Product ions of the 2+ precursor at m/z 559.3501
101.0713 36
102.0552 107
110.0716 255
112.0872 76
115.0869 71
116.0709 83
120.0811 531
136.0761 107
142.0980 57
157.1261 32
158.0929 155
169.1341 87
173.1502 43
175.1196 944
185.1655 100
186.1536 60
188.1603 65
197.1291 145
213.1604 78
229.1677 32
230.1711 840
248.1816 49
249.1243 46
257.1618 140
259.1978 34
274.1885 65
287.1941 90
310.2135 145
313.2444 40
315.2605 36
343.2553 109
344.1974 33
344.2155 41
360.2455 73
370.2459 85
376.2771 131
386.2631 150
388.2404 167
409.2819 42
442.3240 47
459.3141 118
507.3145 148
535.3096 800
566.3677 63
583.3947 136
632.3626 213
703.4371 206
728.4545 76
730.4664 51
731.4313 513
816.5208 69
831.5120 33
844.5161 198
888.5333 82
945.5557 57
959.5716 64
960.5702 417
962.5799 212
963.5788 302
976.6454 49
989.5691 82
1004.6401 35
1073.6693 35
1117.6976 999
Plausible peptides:
- [TMT6plex]-GTFPVLVR - 0.99
Precursor error: -0.2 ppm
Intensity explained: 70%
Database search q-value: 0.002
Observed mass: 1116.686 Da
Order not shown by the fragments: none
Assigned peaks:
y1	175.12
y2	274.19
y5	583.39
y6	730.47
y7	831.51
b1	287.19
b2	388.24
b3	535.31
b4	632.36
b5	731.43
b6	844.52
y1-NH3	158.09
y2-NH3	257.16
y3-NH3	370.25
y5-NH3	566.37
a1	259.20
a2	360.25
a3	507.31
a5	703.44
a6	816.52
precursor	1117.70
internal PV-CO	169.13
internal VL-CO	185.17
internal PV	197.13
internal VL	213.16
internal TF	249.12
internal PVL	310.21
internal FPV	344.20
internal PVLV	409.28
imm R-NH3	112.09
imm F	120.08
intact tag	230.17

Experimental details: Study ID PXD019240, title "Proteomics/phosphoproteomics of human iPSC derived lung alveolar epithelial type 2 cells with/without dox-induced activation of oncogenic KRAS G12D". The biological material was derived from Homo sapiens. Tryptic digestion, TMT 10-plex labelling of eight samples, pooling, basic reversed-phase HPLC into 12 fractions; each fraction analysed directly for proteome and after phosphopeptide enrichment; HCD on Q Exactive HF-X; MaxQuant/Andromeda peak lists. Recorded for this sample: strain: iPSC line with NKX2-1 GFP and SFTPC tdTomato reporters; material: iPSC-derived alveolar epithelial type 2 cells; genotype: doxycycline-inducible KRAS G12D in AAVS1; extract: whole proteome; tmt mix: doxycycline vs vehicle. Cleaved with trypsin. Spectra from Q Exactive HF-X. Processing: isotope clusters collapsed and converted to charge 1; other peaks left as measured.